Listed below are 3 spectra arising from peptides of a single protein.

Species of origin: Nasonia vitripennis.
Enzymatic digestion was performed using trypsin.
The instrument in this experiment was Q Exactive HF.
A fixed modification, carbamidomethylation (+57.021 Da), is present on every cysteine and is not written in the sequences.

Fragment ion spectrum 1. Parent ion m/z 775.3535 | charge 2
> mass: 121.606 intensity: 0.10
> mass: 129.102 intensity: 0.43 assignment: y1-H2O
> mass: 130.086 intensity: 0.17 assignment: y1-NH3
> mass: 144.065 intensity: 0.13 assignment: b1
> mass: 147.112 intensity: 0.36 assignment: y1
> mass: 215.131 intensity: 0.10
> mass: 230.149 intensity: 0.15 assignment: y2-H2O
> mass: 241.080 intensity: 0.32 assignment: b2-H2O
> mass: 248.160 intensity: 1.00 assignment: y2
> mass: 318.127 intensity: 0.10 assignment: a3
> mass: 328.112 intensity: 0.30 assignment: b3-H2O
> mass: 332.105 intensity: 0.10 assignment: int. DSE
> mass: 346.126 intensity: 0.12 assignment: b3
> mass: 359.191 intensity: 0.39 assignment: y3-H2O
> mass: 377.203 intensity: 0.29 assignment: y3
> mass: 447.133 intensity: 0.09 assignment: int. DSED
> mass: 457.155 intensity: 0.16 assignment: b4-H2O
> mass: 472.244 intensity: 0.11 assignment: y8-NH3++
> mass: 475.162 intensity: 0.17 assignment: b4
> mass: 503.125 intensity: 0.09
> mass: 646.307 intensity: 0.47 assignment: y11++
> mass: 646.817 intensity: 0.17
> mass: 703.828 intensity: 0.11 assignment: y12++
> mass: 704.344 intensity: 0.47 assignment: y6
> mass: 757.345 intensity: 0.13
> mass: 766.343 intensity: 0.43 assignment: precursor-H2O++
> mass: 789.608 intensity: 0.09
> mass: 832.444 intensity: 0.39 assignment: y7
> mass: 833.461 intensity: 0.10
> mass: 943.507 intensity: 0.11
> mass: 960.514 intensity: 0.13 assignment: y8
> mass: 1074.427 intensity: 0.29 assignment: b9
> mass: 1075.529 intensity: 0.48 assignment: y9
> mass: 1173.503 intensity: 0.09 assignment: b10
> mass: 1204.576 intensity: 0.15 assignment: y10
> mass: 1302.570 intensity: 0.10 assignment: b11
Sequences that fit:
1) [+42.0106]-TDSEDQKNNVETK (firm, 99%)

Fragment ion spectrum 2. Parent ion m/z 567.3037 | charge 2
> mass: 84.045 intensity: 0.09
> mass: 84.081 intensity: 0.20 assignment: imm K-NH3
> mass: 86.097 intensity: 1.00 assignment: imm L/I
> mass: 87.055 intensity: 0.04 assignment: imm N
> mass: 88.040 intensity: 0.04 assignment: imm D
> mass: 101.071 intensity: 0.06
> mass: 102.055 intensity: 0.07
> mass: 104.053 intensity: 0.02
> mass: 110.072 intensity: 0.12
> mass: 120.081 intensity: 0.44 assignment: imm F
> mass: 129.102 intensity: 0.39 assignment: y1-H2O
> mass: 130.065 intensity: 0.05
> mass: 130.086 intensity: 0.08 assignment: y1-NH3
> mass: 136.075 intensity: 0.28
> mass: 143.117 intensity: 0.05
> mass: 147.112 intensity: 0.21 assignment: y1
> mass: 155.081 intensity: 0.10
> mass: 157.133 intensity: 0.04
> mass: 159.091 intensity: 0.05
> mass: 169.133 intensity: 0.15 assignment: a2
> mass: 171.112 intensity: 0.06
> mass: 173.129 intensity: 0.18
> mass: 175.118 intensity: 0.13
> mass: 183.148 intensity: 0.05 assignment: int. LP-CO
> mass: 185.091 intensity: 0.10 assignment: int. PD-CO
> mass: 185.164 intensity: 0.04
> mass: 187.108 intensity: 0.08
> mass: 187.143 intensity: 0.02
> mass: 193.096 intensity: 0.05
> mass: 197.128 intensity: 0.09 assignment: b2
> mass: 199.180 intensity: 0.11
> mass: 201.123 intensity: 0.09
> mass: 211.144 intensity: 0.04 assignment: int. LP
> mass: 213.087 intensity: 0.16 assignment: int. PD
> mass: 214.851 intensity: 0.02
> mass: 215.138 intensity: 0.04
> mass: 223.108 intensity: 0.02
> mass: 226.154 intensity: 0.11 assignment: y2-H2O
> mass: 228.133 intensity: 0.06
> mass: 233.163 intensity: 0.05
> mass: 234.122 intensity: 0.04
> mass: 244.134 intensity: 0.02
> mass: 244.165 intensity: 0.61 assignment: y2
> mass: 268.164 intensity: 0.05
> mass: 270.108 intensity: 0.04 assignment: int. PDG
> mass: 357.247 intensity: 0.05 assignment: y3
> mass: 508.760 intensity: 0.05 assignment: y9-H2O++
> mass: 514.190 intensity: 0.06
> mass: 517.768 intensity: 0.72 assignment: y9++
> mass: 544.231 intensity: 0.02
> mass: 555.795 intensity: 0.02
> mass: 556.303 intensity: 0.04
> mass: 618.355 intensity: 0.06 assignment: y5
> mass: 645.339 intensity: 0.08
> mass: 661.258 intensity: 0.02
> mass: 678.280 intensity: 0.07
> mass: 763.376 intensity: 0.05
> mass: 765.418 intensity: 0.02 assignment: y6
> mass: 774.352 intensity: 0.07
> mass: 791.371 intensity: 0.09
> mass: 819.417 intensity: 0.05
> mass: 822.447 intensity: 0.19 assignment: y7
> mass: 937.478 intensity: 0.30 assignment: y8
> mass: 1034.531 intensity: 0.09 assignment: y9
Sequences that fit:
1) VPDGFNFLPK (firm, 99%)

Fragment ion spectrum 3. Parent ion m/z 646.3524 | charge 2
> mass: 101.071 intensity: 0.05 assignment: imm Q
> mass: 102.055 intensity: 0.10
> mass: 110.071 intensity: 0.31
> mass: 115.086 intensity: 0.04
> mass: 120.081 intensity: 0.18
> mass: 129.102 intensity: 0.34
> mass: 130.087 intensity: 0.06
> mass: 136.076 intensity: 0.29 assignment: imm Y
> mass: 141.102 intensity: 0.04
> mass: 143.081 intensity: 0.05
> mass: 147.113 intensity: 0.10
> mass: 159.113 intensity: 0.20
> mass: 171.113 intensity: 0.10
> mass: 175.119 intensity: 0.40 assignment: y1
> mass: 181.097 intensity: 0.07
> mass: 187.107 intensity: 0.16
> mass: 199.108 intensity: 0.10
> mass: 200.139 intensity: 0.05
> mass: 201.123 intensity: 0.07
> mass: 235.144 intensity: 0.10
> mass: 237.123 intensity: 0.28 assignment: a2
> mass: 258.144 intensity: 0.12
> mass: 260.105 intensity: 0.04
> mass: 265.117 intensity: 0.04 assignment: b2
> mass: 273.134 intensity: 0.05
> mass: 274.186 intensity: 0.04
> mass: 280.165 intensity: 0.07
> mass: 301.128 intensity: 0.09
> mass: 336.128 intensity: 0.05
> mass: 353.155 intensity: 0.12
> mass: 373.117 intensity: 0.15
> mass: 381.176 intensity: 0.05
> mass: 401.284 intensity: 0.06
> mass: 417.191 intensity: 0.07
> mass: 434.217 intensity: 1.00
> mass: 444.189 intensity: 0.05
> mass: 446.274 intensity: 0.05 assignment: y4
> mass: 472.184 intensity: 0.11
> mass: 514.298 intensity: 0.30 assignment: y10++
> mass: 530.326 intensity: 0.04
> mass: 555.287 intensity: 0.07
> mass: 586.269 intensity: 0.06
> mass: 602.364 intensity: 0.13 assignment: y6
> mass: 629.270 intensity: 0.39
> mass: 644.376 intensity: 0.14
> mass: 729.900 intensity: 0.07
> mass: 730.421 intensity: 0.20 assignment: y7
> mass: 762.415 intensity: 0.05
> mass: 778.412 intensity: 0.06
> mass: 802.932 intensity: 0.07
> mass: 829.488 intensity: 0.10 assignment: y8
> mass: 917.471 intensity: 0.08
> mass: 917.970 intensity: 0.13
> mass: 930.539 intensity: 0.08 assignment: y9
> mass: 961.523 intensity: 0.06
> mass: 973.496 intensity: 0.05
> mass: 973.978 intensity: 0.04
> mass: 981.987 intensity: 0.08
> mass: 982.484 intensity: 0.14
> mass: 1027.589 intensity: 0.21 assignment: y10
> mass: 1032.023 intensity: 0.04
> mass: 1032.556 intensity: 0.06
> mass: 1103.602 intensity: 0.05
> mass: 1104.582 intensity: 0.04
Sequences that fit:
1) TYPTVQGVSIAR (firm, 99%)

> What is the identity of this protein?
tRNA-dihydrouridine(47) synthase [NAD(P)(+)] (A0A7M7Q619).

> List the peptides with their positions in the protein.
TDSEDQKNNVETK (2-14), TYPTVQGVSIAR (497-508), VPDGFNFLPK (621-630).

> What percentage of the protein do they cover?
They cover 5% of the protein, 35 of its 637 residues.